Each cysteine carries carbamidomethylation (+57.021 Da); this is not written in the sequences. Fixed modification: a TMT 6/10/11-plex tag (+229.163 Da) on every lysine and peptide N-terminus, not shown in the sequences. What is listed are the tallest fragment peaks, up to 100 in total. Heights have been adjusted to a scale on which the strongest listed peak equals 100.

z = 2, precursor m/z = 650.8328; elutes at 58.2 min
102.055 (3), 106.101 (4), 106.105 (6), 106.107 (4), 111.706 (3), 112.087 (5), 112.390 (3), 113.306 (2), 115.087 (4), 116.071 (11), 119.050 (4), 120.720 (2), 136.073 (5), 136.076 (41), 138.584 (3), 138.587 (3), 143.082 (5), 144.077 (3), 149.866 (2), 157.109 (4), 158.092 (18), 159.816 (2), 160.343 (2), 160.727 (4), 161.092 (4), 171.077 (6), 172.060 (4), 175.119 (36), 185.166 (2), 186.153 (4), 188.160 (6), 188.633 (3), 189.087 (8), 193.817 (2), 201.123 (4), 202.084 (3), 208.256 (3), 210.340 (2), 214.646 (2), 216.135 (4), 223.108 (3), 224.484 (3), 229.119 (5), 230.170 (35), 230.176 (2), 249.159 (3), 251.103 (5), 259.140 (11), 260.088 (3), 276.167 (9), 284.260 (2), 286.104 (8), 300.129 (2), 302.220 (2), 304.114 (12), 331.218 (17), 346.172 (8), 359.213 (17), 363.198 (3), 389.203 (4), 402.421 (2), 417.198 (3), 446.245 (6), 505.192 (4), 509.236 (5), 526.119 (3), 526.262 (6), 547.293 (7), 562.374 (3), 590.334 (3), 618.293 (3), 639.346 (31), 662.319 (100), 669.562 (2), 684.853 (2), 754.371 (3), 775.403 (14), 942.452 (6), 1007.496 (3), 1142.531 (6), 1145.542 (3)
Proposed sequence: ESTDIYSTR
Reliability: 99%
Modified residues: only the fixed ones | Formula: C52[13C]4H90N13[15N]O21 | Mass error: +0.1 ppm | Matched intensity: 73% | Backbone bonds with an ion: 8 of 8 | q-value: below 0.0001 | Protein match: Probable 26S proteasome non-ATPase regulatory subunit 3 (Rpn3, P25161) | Protein positions: 423-431 | Precursor neutral mass: 1299.651 Da | Residues the ladder does not order: none
Annotation: 102.06 (imm. E), 112.09 (imm. R-NH3), 136.08 (imm. Y), 157.11 (y1-H2O), 158.09 (y1-NH3), 161.09 (int ST-CO), 171.08 (int ST-H2O), 175.12 (y1), 189.09 (int ST), 201.12 (int DI-CO), 223.11 (int YS-CO), 229.12 (int DI), 230.17 (cleaved tag), 251.10 (int YS), 259.14 (y2-NH3), 276.17 (y2), 286.10 (int STD-H2O), 304.11 (int STD), 331.22 (a1), 346.17 (y3-NH3), 359.21 (b1), 363.20 (y3), 417.20 (int STDI), 446.25 (b2), 509.24 (y4-NH3), 526.26 (y4), 547.29 (b3), 639.35 (y5), 662.32 (b4), 754.37 (y6), 775.40 (b5), 942.45 (y8), 1007.50 (b7-H2O)

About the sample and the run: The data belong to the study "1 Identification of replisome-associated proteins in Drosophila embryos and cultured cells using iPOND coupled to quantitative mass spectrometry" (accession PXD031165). Organism(s): Drosophila melanogaster. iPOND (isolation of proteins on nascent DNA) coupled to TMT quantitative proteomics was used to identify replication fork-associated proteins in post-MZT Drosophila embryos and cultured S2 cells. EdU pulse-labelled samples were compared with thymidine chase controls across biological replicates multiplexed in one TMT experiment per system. Proteins were cut into peptides with trypsin. The fragments were produced by HCD.